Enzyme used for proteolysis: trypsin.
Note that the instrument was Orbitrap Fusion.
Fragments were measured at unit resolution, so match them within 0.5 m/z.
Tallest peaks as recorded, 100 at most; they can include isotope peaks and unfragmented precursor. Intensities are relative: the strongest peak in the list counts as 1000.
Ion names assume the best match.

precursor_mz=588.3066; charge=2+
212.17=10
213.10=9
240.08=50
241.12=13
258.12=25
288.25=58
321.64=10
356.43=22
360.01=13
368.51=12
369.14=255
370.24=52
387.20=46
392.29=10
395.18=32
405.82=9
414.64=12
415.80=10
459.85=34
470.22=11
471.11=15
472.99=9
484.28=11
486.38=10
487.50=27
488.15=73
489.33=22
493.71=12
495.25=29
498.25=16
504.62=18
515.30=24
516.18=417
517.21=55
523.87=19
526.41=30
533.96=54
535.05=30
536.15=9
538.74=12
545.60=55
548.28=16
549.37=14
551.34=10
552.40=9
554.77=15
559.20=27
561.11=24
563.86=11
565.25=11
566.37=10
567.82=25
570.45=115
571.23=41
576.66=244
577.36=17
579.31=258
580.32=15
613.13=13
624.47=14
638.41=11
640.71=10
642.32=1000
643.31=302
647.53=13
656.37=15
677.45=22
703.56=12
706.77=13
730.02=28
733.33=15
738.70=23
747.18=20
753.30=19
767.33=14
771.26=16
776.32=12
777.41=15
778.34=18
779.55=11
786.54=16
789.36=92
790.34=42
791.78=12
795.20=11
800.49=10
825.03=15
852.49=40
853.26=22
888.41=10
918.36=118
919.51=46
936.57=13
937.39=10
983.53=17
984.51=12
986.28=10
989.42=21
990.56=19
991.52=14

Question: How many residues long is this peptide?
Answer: Its length is 10 residues.

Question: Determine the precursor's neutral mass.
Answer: In daltons, 1174.599, from (m/z − 1.00728) × 2.

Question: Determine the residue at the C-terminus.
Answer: That is arginine (R).

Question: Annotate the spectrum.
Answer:
y6	642.32
b4-H2O	516.18
y6 iso1	643.31
precursor-H2O 2+	579.31
b3-H2O or y3-H2O	369.14
y8	918.36
y7 or b7	789.36
y4	488.15
y2	288.25
b4	533.96
b2-H2O	240.08
y8 iso1	919.51
y8 2+	459.85
b2	258.12
y4 iso1	489.33

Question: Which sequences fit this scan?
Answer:
  EQEFPGTVIR (0.99)

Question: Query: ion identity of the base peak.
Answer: Peak at m/z 642.32, assigned y6: the last 6 residues (PGTVIR), charge 1+.

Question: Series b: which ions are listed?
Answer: b2 and b4.

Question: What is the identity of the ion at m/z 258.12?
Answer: m/z 258.12, ion b2, the first 2 residues (EQ), charge 1+.